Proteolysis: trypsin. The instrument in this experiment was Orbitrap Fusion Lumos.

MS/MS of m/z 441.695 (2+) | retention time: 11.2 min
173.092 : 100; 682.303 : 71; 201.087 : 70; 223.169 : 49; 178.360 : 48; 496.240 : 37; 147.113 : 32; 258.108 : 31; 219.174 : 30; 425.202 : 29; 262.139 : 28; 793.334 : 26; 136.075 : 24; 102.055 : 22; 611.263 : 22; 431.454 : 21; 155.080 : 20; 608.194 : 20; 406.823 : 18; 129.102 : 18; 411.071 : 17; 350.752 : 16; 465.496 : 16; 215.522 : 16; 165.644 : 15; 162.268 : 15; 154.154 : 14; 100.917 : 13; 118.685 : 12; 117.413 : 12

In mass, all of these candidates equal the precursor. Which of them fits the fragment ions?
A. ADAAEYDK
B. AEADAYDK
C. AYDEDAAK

AEADAYDK, choice B.

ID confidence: very high
Assigned peaks:
102.055  immonium E
129.102  y1-18
136.075  immonium Y
147.113  y1
173.092  a2
201.087  b2
258.108  int(ADA)
262.139  y2
425.202  y3
496.240  y4
611.263  y5
682.303  y6
793.334  y7-18